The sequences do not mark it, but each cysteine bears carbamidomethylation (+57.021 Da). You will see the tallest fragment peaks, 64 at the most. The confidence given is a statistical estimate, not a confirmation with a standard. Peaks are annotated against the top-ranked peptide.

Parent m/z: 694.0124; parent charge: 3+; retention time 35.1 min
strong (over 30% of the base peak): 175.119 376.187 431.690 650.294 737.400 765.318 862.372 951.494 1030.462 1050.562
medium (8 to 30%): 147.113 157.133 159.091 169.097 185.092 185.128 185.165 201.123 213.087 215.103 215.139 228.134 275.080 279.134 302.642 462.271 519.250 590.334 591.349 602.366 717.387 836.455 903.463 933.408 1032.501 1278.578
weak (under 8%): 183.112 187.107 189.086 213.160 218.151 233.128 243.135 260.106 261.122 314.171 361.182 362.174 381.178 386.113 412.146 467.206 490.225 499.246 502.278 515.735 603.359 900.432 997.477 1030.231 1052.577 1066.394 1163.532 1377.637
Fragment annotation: b2-NH3+ = 169.097; y1+ = 175.119; PD-CO internal = 185.092; VD-CO internal = 187.107; PD internal = 213.087; VD internal = 215.103; y3+ = 361.182; FVD internal = 362.174; PAPD internal = 381.178; y8++ = 431.690; b4+ = 462.271; y9++ = 467.206; y10++ = 515.735; y5+ = 519.250; b6+ = 590.334; y6+ = 650.294; b7+ = 737.400; y7+ = 765.318; y8+ = 862.372; y9+ = 933.408; b9+ = 951.494; y10+ = 1030.462; b10+ = 1050.562
Peptide call: KGYIGAFVDVPAPDMGTGER (prob. 99%)
PTMs: none
Elemental formula: C92H142N24O29S
Calculated monoisotopic mass: 2079.0095 Da
Precursor error: +2.8 ppm
Bond coverage: 12 of 19
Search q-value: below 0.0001
Protein: Glutamate dehydrogenase (A0A068Y8H1)
Organism: Echinococcus multilocularis
Measured neutral mass: 2079.015 Da
Order taken from the database: K1-I4, G5-A6, V8-D9, G16-T17, G18-E19
Likely co-fragmented peptide: IAECGGLVDMEWDGELKR (3+, m/z 693.32): b2+ = 185.128; b3+ = 314.171; y5+ = 602.366; y6+ = 717.387; y7+ = 903.463; y10+ = 1278.578

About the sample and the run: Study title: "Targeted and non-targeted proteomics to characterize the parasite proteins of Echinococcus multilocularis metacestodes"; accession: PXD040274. The material is from Echinococcus multilocularis. Sample conditions: material: metacestode vesicle tissue; method: nanoLC C18, Q Exactive, data-dependent label-free. Digested with trypsin. Method used for fragmentation: HCD.